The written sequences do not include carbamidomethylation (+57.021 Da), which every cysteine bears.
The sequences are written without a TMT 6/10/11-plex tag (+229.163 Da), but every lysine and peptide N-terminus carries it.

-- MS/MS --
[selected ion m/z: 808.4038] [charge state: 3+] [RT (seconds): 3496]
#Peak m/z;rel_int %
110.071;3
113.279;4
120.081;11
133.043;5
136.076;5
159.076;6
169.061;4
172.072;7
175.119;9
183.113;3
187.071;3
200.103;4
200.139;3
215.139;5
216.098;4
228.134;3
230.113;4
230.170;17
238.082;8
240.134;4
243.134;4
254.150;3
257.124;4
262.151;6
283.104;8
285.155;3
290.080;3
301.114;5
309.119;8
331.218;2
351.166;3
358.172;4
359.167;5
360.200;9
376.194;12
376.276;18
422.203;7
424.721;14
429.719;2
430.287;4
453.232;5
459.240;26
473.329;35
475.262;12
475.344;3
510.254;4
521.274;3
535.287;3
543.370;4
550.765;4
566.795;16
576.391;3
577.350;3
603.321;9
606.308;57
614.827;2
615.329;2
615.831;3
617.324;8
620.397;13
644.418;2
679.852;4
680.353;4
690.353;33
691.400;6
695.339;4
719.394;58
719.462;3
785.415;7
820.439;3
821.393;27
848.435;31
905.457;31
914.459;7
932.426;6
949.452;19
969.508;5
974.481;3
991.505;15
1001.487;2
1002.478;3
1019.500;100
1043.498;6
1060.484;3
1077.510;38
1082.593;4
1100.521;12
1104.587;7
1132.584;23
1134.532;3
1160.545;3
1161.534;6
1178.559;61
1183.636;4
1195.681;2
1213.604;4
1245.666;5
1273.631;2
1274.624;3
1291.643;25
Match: GGDFLEGNIITGAQMSQVNSR [good, 90%]
Precursor mass error: -9.0 ppm
Intensity explained: 73%
Bond coverage: 17 of 20
Peak identities: Imm-F 120.081; int(TG) 159.076; int(EG-18) 169.061; int(GN) 172.072; y1 175.119; int(EG) 187.071; int(AQ) 200.103; int(NI-28) 200.139; int(IT) 215.139; int(SQ) 216.098; int(NI) 228.134; int(TGA) 230.113; whole tag 230.170; int(LE) 243.134; int(GAQ) 257.124; y2 262.151; int(EGN-18) 283.104; int(GNI) 285.155; int(EGN) 301.114; int(TGAQ) 358.172; y3-17 359.167; y3 376.194; b3 459.240; y4 475.262; y5 603.321; b4 606.308; y6 690.353; a5 691.400; b5 719.394; a6 820.439; y7 821.393; b6 848.435; b7 905.457; y8-17 932.426; y8 949.452; y18-17^2 974.481; a8 991.505; b8-18 1001.487; b8-17 1002.478; b8 1019.500; y10-17 1060.484; y10 1077.510; a9 1104.587; b9 1132.584; y11-18 1160.545; y11-17 1161.534; y11 1178.559; b10 1245.666; y12-18 1273.631; y12-17 1274.624; y12 1291.643

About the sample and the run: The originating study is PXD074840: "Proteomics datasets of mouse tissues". The sample is from Mus musculus. Experimental condition: strain: C57BL/6N; sex: male and female mixed in TMT set. Enzymatic digestion was performed using trypsin. Instrument: Orbitrap Exploris 240 (fragmentation by HCD).